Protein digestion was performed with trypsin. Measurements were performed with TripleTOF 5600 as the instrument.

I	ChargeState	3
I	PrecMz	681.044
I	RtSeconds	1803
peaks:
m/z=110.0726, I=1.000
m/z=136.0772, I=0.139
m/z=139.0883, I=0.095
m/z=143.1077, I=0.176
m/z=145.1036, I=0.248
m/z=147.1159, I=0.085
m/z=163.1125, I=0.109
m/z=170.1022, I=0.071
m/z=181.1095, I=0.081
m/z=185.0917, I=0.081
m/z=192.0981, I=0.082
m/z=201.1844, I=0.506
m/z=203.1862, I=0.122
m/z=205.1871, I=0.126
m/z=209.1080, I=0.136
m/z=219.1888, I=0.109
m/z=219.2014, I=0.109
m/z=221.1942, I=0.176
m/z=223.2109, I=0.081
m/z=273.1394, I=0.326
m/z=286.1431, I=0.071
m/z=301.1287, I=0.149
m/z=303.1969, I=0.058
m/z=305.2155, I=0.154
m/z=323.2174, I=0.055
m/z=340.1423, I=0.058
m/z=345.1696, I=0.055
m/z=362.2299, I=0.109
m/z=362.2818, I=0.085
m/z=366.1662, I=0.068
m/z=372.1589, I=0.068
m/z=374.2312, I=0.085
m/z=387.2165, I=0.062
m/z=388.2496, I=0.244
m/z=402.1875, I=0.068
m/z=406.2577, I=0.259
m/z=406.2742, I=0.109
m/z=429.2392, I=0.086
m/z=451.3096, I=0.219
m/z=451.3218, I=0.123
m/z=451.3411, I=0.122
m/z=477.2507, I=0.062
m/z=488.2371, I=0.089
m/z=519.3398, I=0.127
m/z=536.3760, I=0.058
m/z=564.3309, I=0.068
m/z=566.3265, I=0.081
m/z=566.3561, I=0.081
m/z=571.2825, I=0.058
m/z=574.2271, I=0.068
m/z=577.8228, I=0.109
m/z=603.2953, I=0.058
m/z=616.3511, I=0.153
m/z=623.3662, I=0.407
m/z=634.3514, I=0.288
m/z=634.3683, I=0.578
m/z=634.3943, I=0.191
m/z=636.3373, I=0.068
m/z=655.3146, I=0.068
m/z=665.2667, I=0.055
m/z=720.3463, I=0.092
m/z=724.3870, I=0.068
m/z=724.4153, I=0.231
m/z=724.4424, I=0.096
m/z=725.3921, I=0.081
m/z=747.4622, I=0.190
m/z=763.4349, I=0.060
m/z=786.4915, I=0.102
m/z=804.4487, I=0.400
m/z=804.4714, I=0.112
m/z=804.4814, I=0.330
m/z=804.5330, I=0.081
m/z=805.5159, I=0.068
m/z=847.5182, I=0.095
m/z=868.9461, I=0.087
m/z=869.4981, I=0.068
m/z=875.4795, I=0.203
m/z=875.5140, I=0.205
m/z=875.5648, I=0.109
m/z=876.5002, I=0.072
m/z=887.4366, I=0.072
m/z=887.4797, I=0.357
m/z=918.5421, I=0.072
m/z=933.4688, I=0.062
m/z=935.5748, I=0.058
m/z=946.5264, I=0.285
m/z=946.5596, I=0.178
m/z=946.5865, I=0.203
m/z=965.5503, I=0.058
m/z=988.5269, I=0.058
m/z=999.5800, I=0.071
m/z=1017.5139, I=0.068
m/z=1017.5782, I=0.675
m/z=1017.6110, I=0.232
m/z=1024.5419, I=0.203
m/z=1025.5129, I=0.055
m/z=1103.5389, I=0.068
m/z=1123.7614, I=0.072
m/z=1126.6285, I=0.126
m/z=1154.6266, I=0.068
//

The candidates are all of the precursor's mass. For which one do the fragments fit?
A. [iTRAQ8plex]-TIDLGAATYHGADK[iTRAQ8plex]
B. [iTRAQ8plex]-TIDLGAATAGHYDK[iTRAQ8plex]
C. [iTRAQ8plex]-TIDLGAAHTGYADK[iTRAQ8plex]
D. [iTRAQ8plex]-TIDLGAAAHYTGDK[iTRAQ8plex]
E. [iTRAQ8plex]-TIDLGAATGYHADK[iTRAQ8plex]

Answer: D, [iTRAQ8plex]-TIDLGAAAHYTGDK[iTRAQ8plex].

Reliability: 99%
Annotation: immonium H at 110.0726, immonium Y at 136.0772, cleaved tag at 305.2155, b1 at 406.2577, y1 at 451.3218, b2 at 519.3398, y2 at 566.3561, b9++ at 577.8228, b3-H2O at 616.3511, y3 at 623.3662, b3 at 634.3683, y4 at 724.4153, b4 at 747.4622, b5 at 804.4814, a6 at 847.5182, b6 at 875.5140, y5 at 887.4797, b7 at 946.5596, b8-H2O at 999.5800, b8 at 1017.5782, y6 at 1024.5419, b9 at 1154.6266